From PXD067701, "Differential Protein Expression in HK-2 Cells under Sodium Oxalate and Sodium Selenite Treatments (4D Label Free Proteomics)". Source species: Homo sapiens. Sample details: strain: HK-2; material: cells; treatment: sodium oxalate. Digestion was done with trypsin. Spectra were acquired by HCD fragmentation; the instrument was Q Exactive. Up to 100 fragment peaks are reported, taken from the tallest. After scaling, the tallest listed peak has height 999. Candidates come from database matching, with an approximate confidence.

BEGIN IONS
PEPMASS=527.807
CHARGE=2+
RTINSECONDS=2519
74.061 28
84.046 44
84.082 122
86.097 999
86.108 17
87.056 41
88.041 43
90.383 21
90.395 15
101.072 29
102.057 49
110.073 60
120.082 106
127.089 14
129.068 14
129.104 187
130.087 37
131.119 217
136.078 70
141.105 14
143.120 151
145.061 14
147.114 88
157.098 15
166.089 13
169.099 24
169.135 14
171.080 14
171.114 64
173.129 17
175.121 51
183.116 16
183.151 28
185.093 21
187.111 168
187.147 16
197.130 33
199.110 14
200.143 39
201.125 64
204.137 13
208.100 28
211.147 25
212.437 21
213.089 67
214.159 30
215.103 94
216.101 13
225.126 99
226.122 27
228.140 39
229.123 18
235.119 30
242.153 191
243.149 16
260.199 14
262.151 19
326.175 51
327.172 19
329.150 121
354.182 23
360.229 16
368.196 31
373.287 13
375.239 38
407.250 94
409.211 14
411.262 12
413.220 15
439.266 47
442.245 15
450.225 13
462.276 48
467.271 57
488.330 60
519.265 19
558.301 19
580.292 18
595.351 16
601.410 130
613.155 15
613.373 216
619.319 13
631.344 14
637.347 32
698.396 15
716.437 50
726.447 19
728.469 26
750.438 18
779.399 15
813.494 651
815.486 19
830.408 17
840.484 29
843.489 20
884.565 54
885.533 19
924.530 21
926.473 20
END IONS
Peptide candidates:
- DVNLPGVNVK	low, 45%
- anything else	low, 55%
Fragment matches: 84.082 imm. K-NH3 | 86.097 imm. L/I | 87.056 imm. N | 88.041 a1 | 129.104 y1-H2O | 130.087 y1-NH3 | 147.114 y1 | 187.111 a2 | 215.103 b2 | 329.150 b3 | 360.229 y3 | 368.196 PGVN internal | 613.373 y6 | 726.447 y7